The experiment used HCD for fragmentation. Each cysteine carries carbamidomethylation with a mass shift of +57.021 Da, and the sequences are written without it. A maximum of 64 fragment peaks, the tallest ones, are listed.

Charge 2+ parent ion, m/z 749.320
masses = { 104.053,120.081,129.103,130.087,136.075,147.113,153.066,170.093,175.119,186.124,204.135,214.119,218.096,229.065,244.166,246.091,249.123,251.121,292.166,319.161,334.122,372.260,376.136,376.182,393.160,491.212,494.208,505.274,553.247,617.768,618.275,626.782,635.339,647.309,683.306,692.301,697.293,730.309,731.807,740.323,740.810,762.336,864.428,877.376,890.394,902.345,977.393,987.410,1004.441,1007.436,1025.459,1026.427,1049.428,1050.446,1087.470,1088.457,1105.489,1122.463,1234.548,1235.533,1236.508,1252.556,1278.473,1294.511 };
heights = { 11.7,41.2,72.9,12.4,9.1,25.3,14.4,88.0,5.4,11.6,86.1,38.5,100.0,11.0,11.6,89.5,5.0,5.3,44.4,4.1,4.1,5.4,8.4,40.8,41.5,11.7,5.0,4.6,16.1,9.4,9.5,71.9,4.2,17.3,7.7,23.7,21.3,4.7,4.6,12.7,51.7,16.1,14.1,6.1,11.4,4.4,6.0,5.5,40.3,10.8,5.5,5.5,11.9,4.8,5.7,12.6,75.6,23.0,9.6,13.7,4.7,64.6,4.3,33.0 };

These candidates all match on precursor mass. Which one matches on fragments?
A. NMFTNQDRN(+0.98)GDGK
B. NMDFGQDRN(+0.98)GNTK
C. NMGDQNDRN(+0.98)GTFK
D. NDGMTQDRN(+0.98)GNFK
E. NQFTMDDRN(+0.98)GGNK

The answer is NMFTNQDRN(+0.98)GDGK, option A.

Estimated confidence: 0.99
Fragment assignments: 104.053 (imm. M), 120.081 (imm. F), 129.103 (y1-H2O), 130.087 (y1-NH3), 147.113 (y1), 186.124 (y2-H2O), 204.135 (y2), 218.096 (a2), 229.065 (b2-NH3), 246.091 (b2), 249.123 (int. FT), 319.161 (y3), 376.136 (b3-NH3), 376.182 (y4), 393.160 (b3), 491.212 (y5), 494.208 (b4), 553.247 (y10++), 626.782 (y11++), 647.309 (y6), 692.301 (y12++), 740.323 (precursor-H2O++), 740.810 (precursor-NH3++), 762.336 (y7), 890.394 (y8), 987.410 (y9-NH3), 1004.441 (y9), 1007.436 (b8), 1087.470 (y10-H2O), 1088.457 (y10-NH3), 1105.489 (y10), 1122.463 (b9), 1234.548 (y11-H2O), 1235.533 (y11-NH3), 1252.556 (y11), 1294.511 (b11)